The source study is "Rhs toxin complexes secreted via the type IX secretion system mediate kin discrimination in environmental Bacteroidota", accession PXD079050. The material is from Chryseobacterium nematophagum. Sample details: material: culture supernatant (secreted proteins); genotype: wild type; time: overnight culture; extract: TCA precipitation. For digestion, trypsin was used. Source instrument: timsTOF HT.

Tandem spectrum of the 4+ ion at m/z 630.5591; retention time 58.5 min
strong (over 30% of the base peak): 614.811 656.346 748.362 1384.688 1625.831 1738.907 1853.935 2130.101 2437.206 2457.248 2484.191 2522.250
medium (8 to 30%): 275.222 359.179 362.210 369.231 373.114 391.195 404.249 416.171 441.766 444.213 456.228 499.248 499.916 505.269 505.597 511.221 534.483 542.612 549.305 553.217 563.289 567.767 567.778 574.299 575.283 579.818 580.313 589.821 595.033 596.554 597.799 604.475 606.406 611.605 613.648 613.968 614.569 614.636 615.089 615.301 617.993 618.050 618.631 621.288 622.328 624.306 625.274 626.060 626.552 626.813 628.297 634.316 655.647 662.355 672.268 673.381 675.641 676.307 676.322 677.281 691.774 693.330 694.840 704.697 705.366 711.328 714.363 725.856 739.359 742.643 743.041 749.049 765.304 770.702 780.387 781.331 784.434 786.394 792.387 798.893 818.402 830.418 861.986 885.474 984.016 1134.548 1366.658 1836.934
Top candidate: M(ox)QNYLDLLQHIIDNGTDKTDR 99%
Mods: oxidation on M1
Chemical formula: C106H171N31O38S
Explained intensity: 38%
Protein's organism: Chryseobacterium nematophagum
Stretches of unproven order: M1-N3, L8-Q9, D13-N14, G15-T16, D17-K18, T19-R21
Explained peaks:
| m/z | ion |
|---|---|
| 391.20 | y(3) |
| 634.32 | y(5) |
| 792.39 | y(7) |
| 511.22 | y(9)^2+ |
| 1134.55 | y(10) |
| 567.78 | y(10)^2+ |
| 624.31 | y(11)^2+ |
| 1384.69 | y(12) |
| 1625.83 | y(14) |
| 542.61 | y(14)^3+ |
| 1738.91 | y(15) |
| 580.31 | y(15)^3+ |
| 1853.94 | y(16) |
| 984.02 | y(17)^2+ |
| 656.35 | y(17)^3+ |
| 2130.10 | y(18) |
| 553.22 | b(4) |
| 781.33 | b(6) |
| 359.18 | y(6)-18^2+ |
| 615.30 | y(11)-18^2+ |
| 1366.66 | y(12)-18 |
| 748.36 | y(13)-17^2+ |
| 1836.93 | y(16)-17 |
| 373.11 | b(3)-17 |
| 628.30 | b(10)-17^2+ |
| 798.89 | b(13)-17^2+ |
| 626.06 | precursor-18^4+ |
| 505.27 | internal YLDL |